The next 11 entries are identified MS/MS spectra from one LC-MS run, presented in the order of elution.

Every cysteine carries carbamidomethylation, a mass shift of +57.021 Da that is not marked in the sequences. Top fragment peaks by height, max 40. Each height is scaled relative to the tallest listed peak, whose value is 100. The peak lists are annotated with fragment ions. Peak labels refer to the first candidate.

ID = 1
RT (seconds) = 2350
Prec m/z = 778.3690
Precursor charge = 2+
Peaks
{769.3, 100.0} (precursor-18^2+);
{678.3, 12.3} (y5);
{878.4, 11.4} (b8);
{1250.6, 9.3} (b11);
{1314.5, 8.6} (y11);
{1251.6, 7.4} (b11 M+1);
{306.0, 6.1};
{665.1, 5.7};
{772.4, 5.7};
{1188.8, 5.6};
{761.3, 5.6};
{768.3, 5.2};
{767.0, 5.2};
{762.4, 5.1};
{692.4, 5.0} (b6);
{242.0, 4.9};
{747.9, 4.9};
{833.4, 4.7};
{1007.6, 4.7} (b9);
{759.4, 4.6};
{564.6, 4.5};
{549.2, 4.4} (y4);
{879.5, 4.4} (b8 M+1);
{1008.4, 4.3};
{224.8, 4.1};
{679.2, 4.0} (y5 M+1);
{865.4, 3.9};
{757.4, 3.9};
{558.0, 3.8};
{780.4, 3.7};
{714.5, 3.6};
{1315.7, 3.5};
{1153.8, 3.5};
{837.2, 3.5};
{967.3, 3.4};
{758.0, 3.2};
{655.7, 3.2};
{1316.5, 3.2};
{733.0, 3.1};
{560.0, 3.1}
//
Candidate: LKEGYTADENEMR
Posterior probability: 0.99

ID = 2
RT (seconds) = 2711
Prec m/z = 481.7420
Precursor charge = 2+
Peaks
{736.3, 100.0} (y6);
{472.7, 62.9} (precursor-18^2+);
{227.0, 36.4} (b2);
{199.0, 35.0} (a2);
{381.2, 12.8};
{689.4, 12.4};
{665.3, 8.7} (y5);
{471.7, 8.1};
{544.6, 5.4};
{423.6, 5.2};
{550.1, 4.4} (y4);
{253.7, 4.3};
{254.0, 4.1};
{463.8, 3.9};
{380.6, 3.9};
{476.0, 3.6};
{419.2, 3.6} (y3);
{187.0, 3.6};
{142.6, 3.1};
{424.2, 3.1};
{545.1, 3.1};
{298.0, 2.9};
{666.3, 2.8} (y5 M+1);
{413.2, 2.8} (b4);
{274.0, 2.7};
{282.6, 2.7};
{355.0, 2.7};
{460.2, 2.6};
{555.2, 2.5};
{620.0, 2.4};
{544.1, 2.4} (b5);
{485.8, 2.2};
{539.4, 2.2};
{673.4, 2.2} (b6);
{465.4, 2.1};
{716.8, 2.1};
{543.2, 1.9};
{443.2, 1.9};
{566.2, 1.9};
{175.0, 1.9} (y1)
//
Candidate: IIADMEDR
Posterior probability: 0.99

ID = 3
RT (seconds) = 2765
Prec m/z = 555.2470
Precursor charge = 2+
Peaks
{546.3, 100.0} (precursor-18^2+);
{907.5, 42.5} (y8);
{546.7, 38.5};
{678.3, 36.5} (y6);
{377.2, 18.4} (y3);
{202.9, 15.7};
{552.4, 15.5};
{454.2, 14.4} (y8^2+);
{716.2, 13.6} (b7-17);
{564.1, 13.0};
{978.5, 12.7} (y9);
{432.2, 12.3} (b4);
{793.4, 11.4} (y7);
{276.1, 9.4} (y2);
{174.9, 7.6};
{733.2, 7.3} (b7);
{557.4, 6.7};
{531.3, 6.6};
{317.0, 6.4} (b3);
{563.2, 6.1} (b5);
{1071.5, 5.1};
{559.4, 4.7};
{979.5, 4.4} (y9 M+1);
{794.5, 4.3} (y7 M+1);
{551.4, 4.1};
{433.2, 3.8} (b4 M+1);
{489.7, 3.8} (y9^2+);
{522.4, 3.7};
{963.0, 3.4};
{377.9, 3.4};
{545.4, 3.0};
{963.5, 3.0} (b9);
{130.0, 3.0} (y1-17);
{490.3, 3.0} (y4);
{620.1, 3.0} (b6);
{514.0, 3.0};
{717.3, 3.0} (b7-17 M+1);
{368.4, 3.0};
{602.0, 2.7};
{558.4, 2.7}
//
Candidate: MANDMGLTEK
Posterior probability: 0.99

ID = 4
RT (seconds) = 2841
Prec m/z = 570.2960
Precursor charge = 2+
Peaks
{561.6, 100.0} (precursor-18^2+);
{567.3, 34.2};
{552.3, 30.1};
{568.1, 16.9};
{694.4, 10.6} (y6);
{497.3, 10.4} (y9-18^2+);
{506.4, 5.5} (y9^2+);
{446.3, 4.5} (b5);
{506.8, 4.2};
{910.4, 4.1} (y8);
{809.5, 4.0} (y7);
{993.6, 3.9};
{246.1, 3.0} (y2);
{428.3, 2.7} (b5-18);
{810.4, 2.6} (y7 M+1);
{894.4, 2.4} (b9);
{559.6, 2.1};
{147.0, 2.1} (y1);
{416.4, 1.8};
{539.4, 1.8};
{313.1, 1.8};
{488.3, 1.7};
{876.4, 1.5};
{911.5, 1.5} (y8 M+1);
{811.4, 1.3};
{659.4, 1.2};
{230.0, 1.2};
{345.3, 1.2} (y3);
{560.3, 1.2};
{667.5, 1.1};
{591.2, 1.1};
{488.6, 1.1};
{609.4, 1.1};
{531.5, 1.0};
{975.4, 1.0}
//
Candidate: AGTTDYDAVVK
Posterior probability: 0.99

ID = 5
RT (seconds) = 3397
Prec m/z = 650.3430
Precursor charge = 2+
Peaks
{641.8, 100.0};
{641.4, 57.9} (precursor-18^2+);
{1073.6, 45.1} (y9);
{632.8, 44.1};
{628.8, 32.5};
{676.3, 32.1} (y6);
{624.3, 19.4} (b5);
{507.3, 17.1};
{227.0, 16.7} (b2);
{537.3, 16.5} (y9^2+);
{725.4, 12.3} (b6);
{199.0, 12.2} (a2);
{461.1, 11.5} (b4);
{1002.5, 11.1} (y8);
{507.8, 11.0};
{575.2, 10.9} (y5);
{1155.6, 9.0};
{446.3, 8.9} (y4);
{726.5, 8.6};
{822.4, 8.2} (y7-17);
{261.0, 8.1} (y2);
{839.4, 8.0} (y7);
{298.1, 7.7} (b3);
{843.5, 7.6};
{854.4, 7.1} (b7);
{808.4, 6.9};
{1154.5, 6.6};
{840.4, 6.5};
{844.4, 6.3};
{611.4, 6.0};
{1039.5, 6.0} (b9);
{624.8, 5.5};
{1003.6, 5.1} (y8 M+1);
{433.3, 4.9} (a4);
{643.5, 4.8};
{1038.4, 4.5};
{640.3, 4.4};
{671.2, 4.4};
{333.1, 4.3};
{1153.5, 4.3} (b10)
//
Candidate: LIAYYTENANK
Posterior probability: 0.99

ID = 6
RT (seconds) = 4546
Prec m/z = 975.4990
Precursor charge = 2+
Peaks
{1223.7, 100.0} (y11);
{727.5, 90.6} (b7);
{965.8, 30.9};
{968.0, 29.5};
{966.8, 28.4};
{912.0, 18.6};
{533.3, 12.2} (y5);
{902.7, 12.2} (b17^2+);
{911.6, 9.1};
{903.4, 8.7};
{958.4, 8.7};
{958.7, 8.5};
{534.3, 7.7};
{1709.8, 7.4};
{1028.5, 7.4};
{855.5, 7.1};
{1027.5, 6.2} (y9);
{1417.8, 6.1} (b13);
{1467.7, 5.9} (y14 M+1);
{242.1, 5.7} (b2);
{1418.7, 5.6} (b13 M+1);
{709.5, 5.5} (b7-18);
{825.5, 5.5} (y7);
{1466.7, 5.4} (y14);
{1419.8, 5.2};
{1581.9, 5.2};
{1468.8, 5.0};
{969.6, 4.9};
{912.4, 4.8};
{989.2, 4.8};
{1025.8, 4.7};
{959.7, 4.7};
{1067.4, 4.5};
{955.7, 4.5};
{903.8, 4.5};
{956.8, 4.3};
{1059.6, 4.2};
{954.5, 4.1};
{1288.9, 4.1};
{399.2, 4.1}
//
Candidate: IKELGGEPVTTYEGTVEK
Posterior probability: 0.90

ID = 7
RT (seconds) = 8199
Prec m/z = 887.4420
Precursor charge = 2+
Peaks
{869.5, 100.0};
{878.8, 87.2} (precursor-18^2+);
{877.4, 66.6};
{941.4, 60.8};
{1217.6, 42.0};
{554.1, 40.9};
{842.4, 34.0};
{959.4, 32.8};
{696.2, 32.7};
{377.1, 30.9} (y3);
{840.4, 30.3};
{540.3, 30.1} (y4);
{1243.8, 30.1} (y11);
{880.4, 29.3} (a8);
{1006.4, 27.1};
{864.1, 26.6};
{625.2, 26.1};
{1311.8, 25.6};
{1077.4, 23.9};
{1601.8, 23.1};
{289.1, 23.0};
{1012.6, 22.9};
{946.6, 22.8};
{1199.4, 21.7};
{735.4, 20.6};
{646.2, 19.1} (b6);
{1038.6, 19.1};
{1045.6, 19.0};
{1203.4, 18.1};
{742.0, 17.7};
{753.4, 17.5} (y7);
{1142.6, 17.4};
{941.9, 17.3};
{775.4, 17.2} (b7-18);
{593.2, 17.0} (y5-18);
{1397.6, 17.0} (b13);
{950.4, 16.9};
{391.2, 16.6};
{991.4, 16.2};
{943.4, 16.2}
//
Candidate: WTTAADFDLAAAYETK
Posterior probability: 0.90

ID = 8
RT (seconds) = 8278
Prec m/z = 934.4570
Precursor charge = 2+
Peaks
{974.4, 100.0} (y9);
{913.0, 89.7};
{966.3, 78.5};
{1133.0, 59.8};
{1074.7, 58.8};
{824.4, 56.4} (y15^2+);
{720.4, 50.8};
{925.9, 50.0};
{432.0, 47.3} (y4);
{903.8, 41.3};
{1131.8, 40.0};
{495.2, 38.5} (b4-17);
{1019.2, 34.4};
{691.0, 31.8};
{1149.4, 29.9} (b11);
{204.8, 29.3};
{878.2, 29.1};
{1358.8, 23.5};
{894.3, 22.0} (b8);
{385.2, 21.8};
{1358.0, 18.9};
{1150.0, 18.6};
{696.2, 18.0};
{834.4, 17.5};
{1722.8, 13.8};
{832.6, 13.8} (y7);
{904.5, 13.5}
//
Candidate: YGYQPADVAALTWDAAR
Posterior probability: 0.90

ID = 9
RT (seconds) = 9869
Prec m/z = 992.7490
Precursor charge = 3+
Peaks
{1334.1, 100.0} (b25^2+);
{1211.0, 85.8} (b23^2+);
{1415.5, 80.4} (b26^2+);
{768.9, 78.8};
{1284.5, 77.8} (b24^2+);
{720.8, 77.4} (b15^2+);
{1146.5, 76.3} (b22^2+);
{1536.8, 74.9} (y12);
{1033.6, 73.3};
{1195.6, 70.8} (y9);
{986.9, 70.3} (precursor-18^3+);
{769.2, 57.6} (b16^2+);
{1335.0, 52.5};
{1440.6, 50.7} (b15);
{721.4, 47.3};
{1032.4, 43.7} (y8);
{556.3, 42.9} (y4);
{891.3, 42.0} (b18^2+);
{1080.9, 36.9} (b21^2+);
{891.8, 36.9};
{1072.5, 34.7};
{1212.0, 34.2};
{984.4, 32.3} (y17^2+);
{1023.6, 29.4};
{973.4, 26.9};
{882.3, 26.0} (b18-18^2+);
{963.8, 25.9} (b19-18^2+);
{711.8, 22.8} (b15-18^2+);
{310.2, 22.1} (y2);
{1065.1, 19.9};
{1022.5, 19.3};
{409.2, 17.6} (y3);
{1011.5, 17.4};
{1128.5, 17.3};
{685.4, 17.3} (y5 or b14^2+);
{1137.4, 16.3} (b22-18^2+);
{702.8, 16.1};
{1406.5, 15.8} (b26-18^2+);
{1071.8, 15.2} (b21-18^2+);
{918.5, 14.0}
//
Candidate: MGGAFGSYTHSGESAPMIYDTMEFVYK
Posterior probability: 0.90

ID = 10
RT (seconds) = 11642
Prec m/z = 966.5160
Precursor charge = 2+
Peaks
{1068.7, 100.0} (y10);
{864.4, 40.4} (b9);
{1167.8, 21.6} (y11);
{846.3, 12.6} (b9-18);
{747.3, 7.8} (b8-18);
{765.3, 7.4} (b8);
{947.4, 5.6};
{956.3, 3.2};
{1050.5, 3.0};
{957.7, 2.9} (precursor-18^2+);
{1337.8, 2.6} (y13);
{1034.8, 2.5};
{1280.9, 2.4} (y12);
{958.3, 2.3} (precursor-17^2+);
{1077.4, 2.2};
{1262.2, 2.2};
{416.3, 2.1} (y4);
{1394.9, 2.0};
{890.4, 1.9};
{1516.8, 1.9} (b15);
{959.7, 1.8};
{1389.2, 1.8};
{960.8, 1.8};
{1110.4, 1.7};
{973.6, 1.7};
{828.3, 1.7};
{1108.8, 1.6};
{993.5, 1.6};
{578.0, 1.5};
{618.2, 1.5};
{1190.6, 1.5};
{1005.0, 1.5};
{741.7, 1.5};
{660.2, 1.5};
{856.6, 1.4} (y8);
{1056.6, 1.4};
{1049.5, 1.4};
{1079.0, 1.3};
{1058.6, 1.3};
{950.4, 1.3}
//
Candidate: GFMDSGGLVPDDVIIGLVK
Posterior probability: 0.90

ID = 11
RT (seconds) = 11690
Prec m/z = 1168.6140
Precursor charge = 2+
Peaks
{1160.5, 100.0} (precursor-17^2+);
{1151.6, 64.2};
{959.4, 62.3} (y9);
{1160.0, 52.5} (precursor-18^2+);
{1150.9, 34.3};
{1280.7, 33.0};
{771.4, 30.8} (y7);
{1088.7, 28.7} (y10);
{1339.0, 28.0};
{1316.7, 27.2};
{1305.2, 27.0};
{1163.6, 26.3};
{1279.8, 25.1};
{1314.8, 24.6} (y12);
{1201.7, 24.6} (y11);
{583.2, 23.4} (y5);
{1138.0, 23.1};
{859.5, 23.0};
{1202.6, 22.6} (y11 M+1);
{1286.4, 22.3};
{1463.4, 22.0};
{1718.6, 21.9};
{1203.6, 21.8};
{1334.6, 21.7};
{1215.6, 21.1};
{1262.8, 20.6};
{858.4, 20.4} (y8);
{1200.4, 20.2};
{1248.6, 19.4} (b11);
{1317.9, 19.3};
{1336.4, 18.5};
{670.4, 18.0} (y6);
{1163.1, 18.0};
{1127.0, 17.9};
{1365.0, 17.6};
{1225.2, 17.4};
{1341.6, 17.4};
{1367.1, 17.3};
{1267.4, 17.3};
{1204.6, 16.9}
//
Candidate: NVFVQLYSALLETSTSEHAAR
Posterior probability: 0.90

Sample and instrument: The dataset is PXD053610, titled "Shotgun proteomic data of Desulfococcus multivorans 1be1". The sample under study is from Desulfococcus multivorans DSM 2059. Proteogenomic study of how Desulfobacteraceae sulfate-reducing bacteria achieve nutritional versatility. Desulfococcus multivorans 1be1 was grown on many single substrates (17 conditions), and whole-cell soluble proteomes from three biological replicates per substrate were profiled by shotgun LC-MS/MS to find substrate-specific and constitutive proteins. Cell pellets lysed in urea/thiourea buffer, reduced (DTT), alkylated (iodoacetamide), trypsin in-solution digest; nanoLC trap-column with 25 cm C18, 240-min gradient; captive spray ESI, amaZon speed ETD ion trap, positive mode, top-20 MS/MS. The sample: strain: 1be1 (DSM 2059); material: cells; extract: whole-cell lysate, tryptic digest (soluble proteins, shotgun). The digesting enzyme was trypsin. The peptides were measured on Bruker Daltonics amaZon series. Fragments were measured at unit resolution, so match them within 0.5 m/z.